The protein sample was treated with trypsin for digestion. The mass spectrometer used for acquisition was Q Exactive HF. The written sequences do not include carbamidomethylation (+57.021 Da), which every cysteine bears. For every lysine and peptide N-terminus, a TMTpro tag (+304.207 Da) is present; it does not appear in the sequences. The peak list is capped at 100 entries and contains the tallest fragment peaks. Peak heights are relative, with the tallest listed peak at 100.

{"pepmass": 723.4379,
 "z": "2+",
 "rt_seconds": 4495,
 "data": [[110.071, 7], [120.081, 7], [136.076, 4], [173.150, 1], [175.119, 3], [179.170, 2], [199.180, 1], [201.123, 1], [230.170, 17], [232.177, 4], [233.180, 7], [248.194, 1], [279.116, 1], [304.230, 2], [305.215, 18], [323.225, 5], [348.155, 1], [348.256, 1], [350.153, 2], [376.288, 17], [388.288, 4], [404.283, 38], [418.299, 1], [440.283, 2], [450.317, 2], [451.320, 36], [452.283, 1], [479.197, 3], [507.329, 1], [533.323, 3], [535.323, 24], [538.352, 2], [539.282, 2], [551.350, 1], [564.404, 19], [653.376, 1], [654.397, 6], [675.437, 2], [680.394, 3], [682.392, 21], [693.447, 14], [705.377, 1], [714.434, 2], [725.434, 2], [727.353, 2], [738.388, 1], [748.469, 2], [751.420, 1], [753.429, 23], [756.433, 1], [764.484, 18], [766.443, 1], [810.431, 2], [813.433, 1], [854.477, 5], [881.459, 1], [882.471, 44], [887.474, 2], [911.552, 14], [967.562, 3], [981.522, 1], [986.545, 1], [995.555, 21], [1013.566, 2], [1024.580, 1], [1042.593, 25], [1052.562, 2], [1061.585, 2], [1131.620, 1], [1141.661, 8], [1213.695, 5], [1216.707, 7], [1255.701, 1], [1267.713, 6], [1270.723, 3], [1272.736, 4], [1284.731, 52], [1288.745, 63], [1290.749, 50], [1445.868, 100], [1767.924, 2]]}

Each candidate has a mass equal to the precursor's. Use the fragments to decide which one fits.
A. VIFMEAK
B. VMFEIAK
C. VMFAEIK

Answer C: VMFAEIK. Matches (b and y ions) = 4 for A, 8 for B and 12 for C.

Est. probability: 0.99
Annotated peaks: {"imm. F": 120.081, "internal MF": 279.116, "whole tag": 305.215, "internal FAE": 348.155, "internal MFA": 350.153, "a1": 376.288, "b1": 404.283, "y1": 451.320, "internal MFAE": 479.197, "a2": 507.329, "b2": 535.323, "y2": 564.404, "a3": 654.397, "y3-H2O": 675.437, "b3": 682.392, "y3": 693.447, "prec-H2O^2": 714.434, "a4": 725.434, "b4": 753.429, "y4": 764.484, "a5": 854.477, "b5": 882.471, "y5": 911.552, "a6": 967.562, "b6": 995.555, "y6-H2O": 1024.580, "y6": 1042.593, "prec": 1445.868}